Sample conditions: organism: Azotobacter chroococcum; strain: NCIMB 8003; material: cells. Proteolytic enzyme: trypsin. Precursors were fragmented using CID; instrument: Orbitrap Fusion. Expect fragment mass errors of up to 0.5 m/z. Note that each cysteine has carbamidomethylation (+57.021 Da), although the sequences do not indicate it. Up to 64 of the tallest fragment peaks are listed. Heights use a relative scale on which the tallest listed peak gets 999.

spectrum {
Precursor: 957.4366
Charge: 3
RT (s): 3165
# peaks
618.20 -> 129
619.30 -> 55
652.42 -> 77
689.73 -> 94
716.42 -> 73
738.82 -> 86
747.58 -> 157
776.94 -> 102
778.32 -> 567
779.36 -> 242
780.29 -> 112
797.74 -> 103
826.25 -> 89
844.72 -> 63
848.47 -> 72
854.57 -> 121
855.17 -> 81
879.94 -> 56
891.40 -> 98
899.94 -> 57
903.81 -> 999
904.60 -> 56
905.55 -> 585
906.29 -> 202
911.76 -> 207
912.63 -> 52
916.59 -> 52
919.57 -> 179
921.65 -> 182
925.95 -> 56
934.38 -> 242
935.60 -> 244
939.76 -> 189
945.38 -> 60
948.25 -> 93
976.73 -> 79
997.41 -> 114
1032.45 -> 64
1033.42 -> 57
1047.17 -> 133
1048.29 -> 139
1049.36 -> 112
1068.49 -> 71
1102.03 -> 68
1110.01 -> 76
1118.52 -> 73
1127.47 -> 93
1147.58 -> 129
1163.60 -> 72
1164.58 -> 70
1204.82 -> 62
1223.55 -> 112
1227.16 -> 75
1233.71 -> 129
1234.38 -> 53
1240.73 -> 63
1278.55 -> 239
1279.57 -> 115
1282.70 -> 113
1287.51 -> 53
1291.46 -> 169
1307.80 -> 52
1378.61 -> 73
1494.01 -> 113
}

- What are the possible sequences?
  - KEPAPEPVAEVCADVDNDGVCDNVDR	almost certain, 99%

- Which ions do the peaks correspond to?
  618.20 -> y5, 778.32 -> y6 +C, 934.38 -> y8 +GV, 1163.60 -> y10 +ND, 1278.55 -> y11 +D, 976.73 -> y17(2+), 1110.01 -> y20(2+) +PVA, 652.42 -> b6, 848.47 -> b8 +PV, 919.57 -> b9 +A, 1147.58 -> b11 +EV, 1378.61 -> b13 +CA, 747.58 -> b14(2+) +D, 854.57 -> b16(2+) +VD, 997.41 -> b19(2+) +NDG, 1047.17 -> b20(2+) +V, 1127.47 -> b21(2+) +C, 1291.46 -> b24(2+) +DNV, 1032.45 -> y9-NH3, 689.73 -> b13(2+) or y12(2+), 911.76 -> b17(2+) or y16(2+), 619.30 -> y5+i, 779.36 -> y6+i, 1279.57 -> y11+i